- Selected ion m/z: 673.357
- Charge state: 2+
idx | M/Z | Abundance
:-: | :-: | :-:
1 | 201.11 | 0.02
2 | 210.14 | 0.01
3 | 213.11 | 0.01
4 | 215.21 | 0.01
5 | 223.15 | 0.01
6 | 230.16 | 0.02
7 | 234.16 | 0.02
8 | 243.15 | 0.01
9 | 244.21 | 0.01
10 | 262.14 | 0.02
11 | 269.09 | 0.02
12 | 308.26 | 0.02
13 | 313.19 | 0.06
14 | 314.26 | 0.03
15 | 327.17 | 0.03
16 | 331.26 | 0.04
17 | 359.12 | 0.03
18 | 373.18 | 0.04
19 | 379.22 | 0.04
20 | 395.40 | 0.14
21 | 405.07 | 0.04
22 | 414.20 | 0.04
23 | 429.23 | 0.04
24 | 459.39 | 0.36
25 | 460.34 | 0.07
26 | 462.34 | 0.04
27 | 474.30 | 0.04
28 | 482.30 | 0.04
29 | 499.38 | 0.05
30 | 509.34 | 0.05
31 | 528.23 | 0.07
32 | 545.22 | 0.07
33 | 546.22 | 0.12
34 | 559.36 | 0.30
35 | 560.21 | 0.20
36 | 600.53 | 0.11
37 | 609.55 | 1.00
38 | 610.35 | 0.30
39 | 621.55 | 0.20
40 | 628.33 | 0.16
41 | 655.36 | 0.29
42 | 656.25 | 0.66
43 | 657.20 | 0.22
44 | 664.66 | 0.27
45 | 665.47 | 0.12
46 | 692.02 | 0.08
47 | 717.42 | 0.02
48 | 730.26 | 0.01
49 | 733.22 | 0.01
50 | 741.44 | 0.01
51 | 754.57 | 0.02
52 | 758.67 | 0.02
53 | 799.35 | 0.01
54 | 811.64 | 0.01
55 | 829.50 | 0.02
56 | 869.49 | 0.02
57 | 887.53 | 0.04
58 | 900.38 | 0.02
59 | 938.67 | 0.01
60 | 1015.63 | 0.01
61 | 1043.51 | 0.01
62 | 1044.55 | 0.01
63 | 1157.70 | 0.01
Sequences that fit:
#1 SLLDAEEERRK (confidence 99%)
PTMs: none
Chemical formula: C55H96N18O21
Bond coverage: 4 of 10
Measured neutral mass: 1344.699 Da
Stretches of unproven order: S1-D4, A5-E6
Explained peaks:
y5 2+: 359.12
b4: 429.23
y3: 459.39
y3 isotope: 460.34
b5-H2O: 482.30
b10 2+: 600.53
p-H2O 2+: 664.66
y6-NH3: 829.50
b8: 887.53

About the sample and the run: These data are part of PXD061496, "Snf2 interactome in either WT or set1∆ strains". The sample was prepared from Saccharomyces cerevisiae. Sample conditions: material: Snf2-GFP affinity purification; extract: GFP nanobody pull-down, in-gel trypsin digest. The proteins had been digested by trypsin. Instrument of acquisition: Orbitrap Fusion. The fragment scans are low resolution (about ±0.5 m/z).